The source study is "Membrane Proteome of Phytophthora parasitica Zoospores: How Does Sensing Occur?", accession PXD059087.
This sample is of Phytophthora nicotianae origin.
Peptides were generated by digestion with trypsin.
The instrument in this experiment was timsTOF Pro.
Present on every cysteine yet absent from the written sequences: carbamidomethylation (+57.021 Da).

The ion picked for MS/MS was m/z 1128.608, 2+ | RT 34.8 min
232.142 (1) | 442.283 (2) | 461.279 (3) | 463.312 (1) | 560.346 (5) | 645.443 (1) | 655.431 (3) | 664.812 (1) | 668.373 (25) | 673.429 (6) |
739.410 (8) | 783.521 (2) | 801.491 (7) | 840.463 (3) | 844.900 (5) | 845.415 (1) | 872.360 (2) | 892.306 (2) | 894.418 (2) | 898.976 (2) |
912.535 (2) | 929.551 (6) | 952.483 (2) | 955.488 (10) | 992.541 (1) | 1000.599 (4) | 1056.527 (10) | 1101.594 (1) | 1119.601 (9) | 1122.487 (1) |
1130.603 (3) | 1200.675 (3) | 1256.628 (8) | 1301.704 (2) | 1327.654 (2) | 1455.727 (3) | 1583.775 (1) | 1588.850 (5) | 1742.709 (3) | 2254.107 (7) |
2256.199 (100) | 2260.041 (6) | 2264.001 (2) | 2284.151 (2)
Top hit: FTIVVLQQAEATDTAPEPIGR
Confidence: near certain, 99%
Monoisotopic mass: 2255.1798 Da
Share of listed intensity explained: 83%
Cleavages seen: 13 of 20
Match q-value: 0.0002
Order not shown by the fragments: F1-V4, E10-A11, P16-E17, P18-I19, G20-R21
Ions assigned: y2 = 232.142, y4 = 442.283, b4 = 461.279, b5 = 560.346, b6-H2O = 655.431, y6 = 668.373, b6 = 673.429, y7 = 739.410, b7 = 801.491, y8 = 840.463, b8-NH3 = 912.535, b8 = 929.551, y9 = 955.488, b9 = 1000.599, y10 = 1056.527, precursor-H2O(2+) = 1119.601, b11 = 1200.675, y12 = 1256.628, b12 = 1301.704, y13 = 1327.654, y14 = 1455.727, y15 = 1583.775, b15 = 1588.850, precursor = 2256.199